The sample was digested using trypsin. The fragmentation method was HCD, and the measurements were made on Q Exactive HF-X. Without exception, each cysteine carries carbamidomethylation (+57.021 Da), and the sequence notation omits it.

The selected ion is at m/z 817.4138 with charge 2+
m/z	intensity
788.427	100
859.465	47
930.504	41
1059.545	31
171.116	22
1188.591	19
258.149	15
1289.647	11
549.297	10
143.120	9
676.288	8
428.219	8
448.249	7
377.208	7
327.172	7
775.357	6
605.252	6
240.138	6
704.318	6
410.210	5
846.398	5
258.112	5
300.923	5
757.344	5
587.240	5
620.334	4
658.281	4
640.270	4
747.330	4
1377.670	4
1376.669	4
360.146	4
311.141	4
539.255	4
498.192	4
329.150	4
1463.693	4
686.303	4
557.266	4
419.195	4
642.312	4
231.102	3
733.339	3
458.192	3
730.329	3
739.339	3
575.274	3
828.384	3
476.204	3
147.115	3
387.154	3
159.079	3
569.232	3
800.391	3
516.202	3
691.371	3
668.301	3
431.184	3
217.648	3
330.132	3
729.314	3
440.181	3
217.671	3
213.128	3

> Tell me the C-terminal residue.
Lysine [K].

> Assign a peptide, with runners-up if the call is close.
VASSTEEAAPAATATEK, probability 99%

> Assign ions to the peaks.
a2 (143.120) | y1 (147.115) | AS internal (159.079) | b2 (171.116) | TE internal (231.102) | b3-H2O (240.138) | b3 (258.149) | b4-H2O (327.172) | EEA internal (330.132) | TEE internal (360.146) | y3 (377.208) | b5-H2O (428.219) | TEEA internal (431.184) | y4 (448.249) | y5 (549.297) | b6-H2O (557.266) | b6 (575.274) | y6 (620.334) | b7-H2O (686.303) | y7 (691.371) | b7 (704.318) | b8-H2O (757.344) | b8 (775.357) | y8 (788.427) | b9-H2O (828.384) | b9 (846.398) | y9 (859.465) | y10 (930.504) | y11 (1059.545) | y12 (1188.591) | y13 (1289.647) | y14 (1376.669) | y14 13C (1377.670) | y15 (1463.693)

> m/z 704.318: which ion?
The ion at m/z 704.318 is b7, corresponding to the first 7 residues (VASSTEE), charge 1+.

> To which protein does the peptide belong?
Dihydrolipoamide acetyltransferase component of pyruvate dehydrogenase complex (pdhC, A0A2X0S2Z0, Brochothrix thermosphacta), residues 181 to 197 (other genes whose proteins hold it: 1).

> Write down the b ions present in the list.
b2, b3, b6, b7, b8 and b9.

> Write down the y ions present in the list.
y1, y3, y4, y5, y6, y7, y8, y9, y10, y11, y12, y13, y14 and y15.